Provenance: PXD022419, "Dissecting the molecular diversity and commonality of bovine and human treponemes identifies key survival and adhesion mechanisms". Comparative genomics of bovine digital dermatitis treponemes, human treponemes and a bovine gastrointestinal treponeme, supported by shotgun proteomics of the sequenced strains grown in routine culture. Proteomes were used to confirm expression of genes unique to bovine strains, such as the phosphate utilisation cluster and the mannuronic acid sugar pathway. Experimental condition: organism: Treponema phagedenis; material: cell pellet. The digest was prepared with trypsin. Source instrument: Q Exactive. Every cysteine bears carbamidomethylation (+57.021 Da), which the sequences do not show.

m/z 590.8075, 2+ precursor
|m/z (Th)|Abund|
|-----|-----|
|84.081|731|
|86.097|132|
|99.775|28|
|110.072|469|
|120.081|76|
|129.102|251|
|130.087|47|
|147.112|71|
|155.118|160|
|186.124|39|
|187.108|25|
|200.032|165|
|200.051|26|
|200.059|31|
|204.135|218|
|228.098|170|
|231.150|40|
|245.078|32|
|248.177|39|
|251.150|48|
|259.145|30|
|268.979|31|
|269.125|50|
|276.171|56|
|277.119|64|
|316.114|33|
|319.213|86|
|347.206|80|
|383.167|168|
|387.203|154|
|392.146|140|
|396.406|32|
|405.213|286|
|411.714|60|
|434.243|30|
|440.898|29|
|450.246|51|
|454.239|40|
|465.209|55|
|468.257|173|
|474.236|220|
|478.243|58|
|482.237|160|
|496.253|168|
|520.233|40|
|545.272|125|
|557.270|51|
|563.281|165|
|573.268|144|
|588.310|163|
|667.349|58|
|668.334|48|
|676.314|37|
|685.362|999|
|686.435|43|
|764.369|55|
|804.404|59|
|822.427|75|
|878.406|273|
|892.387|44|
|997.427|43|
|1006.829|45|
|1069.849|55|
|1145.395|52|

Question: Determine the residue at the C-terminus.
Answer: K = lysine.

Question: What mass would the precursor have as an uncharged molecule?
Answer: Multiplying (m/z − 1.00728) by 2 gives a neutral mass of 1179.600 Da.

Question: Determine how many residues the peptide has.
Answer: It contains 12 residues.

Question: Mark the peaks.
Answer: 84.081: imm(K-NH3) | 86.097: imm(L/I) | 110.072: imm(H) | 129.102: y1-H2O | 130.087: y1-NH3 | 147.112: y1 | 186.124: y2-H2O | 187.108: y2-NH3 | 204.135: y2 | 228.098: b3-H2O | 251.150: int(IH) | 269.125: int(PGN) | 383.167: int(PGNN) | 411.714: y8^2 | 468.257: y9^2 | 478.243: b5-H2O | 482.237: int(PGNNV) | 496.253: b5 | 588.310: y6 | 668.334: y7-NH3 | 685.362: y7 | 764.369: b8 | 822.427: y8 | 878.406: b9

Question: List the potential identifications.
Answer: GTSIHPGNNVGK
Conf.: secure

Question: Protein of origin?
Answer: Large ribosomal subunit protein bL27 (rpmA, A0A0B7GYD3, Treponema phagedenis), residues 42 to 53.